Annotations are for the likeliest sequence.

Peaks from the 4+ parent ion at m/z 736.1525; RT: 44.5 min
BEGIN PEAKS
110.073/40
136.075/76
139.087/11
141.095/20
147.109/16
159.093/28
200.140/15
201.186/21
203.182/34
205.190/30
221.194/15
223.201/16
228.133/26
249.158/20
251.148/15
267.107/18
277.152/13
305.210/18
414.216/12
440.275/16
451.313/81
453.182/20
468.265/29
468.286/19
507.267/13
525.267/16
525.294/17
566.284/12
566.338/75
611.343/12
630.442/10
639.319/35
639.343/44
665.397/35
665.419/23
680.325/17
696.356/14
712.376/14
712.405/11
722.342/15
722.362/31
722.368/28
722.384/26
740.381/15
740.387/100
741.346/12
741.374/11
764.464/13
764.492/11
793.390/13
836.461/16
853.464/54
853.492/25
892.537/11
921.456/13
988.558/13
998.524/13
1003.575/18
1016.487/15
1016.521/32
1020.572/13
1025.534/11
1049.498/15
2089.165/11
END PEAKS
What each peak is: 451.313 y1 | 566.338 y2 | 665.419 y3 | 764.492 y4 | 892.537 y5 | 2089.165 y14 | 525.294 b2 | 639.343 b3 | 740.387 b4 | 853.464 b5 | 1016.521 b6 | 1025.534 b14^2 | 1003.575 y6-NH3 | 722.384 b4-H2O | 836.461 b5-NH3 | 998.524 b6-H2O | 440.275 a1 | 611.343 a3 | 200.140 int. LN-CO | 228.133 int. LN | 249.158 int. IY-CO | 251.148 int. HL | 267.107 int. EH | 277.152 int. IY | 507.267 int. HLQQ | 110.073 H immonium | 136.075 Y immonium | 159.093 W immonium | 305.210 intact tag
Peptide matches:
#1 (itraq8)-YGNTIYLNLWEHLQQVVDK(itraq8) (0.99)
Modified residues: an iTRAQ 8-plex tag on the N-terminus and an iTRAQ 8-plex tag on K19 | Chemical formula: C122[13C]14H209N33[15N]2O37 | Monoisotopic mass: 2940.5959 Da | Precursor mass error: -5.1 ppm | Bond coverage: 10 of 18 | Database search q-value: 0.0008 | From protein: Aminopeptidase N (ANPEP, P79171) | Precursor neutral mass: 2940.581 Da | Order not fixed by the main ion series: Y1-G2, L7-Q14

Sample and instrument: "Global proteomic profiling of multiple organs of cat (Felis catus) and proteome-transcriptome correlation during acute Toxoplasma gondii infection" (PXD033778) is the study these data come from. The sample was taken from Felis catus. Experimental condition: time: 7 days post-infection. The peptides come from proteins digested with trypsin. Data were collected on TripleTOF 5600.